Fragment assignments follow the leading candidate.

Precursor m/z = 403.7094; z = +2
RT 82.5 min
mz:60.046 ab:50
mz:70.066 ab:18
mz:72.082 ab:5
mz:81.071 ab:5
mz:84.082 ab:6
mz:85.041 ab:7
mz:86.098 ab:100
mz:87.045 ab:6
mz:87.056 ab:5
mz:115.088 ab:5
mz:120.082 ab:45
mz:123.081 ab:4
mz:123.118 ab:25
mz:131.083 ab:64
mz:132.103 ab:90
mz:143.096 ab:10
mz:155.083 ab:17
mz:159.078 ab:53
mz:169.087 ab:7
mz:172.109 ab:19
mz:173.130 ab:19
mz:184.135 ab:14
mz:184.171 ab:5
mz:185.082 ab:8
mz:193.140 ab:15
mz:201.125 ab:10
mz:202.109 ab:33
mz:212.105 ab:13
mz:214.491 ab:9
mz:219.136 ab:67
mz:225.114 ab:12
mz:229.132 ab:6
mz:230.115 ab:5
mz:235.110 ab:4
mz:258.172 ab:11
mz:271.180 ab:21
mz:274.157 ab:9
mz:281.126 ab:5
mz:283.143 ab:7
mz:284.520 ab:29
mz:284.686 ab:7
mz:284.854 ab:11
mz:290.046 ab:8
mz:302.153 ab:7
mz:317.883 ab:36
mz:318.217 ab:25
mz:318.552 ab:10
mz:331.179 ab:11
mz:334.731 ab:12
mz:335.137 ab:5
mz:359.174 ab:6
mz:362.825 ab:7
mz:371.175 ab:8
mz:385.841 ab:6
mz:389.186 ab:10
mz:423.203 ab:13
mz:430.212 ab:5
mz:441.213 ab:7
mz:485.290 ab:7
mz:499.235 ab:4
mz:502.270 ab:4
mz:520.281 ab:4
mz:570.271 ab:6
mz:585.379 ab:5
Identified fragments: 132.103 [y1] | 219.136 [y2] | 520.281 [y5] | 159.078 [b2] | 230.115 [b3] | 441.213 [b6] | 201.125 [y2-18] | 502.270 [y5-18] | 212.105 [b3-18] | 423.203 [b6-18] | 570.271 [b7-18] | 60.046 [a1] | 131.083 [a2] | 155.083 [internal-GP] | 235.110 [internal-FS] | 283.143 [internal-AGPG] | 302.153 [internal-PGF] | 359.174 [internal-GPGF] | 389.186 [internal-PGFS] | 70.066 [immonium P] | 86.098 [immonium L/I] | 120.082 [immonium F]
Proposed peptides: {"SAAGPGFSL": 0.99}
Mods: none | Molecular formula: C36H55N9O12 | Theoretical neutral mass: 805.3970 Da | Error: +9.0 ppm | Share of listed intensity explained: 56% | Cleavages seen: 6 of 8 | Neutral mass: 805.404 Da

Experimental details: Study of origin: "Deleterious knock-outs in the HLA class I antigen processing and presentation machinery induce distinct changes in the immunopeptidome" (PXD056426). Source species: Homo sapiens. The study examines how knocking out single genes of the HLA class I antigen processing and presentation machinery (B2M, TAP1, TAP2, TAPBP, IRF2, PDIA3, ERAP1, GANAB, SPPL3, CANX, CALR) in isogenic HAP1 cells changes the presented immunopeptidome compared with wild type cells. Three biological replicates per clone were immunoprecipitated for HLA-I peptides and measured by DDA and DIA, alongside shotgun proteomics. Sample conditions: strain: HAP1; material: cultured cells; extract: HLA class I immunopeptides (W6/32 immunoprecipitation). Measurement was carried out with no protease digestion. Instrument: Q Exactive HF (fragmentation by HCD).